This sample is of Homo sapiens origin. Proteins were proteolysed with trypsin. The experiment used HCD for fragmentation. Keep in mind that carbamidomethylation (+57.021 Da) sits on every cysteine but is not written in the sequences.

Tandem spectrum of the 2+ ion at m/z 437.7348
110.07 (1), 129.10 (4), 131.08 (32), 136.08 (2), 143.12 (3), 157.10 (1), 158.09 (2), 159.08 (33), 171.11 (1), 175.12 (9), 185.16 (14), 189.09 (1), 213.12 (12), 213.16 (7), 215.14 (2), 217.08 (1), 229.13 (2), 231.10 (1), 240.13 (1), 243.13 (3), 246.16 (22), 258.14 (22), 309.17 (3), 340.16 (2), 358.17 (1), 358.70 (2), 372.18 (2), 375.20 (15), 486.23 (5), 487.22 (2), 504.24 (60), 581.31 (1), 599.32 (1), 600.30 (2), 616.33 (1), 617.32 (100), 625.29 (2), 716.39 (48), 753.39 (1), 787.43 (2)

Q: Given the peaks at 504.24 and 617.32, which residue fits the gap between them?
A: For a gap of 113.08, the match is leucine or isoleucine (L/I), with residue mass 113.08.

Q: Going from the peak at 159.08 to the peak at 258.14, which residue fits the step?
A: The spacing of 99.06 matches valine (V), whose residue mass is 99.07.

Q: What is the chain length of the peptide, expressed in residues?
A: Its length is 8 residues.

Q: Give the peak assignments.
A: 175.12 = y1 | 246.16 = y2 | 375.20 = y3 | 504.24 = y4 | 617.32 = y5 | 309.17 = y5++ | 716.39 = y6 | 358.70 = y6++ | 787.43 = y7 | 159.08 = b2 | 258.14 = b3 | 158.09 = y1-NH3 | 229.13 = y2-NH3 | 358.17 = y3-NH3 | 486.23 = y4-H2O | 599.32 = y5-H2O | 600.30 = y5-NH3 | 240.13 = b3-H2O | 131.08 = a2 | 143.12 = internal AV-CO | 171.11 = internal AV | 185.16 = internal VL-CO | 213.16 = internal VL | 215.14 = internal LQ[+0.9840]-CO | 243.13 = internal LQ[+0.9840] | 372.18 = internal LQ[+0.9840]E

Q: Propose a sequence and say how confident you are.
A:
* SAVLQ[+0.9840]EAR	99%